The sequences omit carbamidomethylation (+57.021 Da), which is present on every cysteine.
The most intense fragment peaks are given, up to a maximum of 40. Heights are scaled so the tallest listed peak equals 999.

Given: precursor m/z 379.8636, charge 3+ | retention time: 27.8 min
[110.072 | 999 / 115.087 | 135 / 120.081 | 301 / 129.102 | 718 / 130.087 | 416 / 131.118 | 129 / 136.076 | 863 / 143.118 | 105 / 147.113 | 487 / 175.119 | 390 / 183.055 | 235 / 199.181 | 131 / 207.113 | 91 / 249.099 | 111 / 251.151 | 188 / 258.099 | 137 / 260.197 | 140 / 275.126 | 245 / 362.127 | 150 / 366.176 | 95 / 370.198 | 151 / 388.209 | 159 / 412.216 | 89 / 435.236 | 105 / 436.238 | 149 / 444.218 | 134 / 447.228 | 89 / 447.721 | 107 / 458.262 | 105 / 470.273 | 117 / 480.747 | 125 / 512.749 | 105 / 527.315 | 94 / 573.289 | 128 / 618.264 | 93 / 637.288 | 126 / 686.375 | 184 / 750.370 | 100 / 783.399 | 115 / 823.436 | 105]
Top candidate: IHHLDDM(ox)LK
Probability: 99%
Formula: C49H80N14O15S; Intensity explained: 54%; Taxon: Homo sapiens; Measured neutral mass: 1136.569 Da
Assigned peaks: 147.113: y(1) +K; 260.197: y(2) +L; 637.288: y(5) +DDM(ox); 750.370: y(6) +L; 444.218: y(7)(2+) +H; 512.749: y(8)(2+) +H; 251.151: b(2) +IH; 388.209: b(3) +H; 366.176: b(6)(2+) +LDD; 129.102: y(1)-H2O; 130.087: y(1)-NH3; 458.262: y(4)-CH4SO; 573.289: y(5)-CH4SO; 686.375: y(6)-CH4SO; 823.436: y(7)-CH4SO; 412.216: y(7)-CH4SO(2+); 480.747: y(8)-CH4SO(2+); 370.198: b(3)-H2O; 110.072: Imm-H

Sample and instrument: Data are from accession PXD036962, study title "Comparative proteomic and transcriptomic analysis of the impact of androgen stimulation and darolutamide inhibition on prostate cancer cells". Taxonomy: Homo sapiens. Sample details: strain: VCaP; material: prostate cancer cell line. Protease for the digest: trypsin. The measurements used Q Exactive Plus as the mass spectrometer and HCD for fragmentation.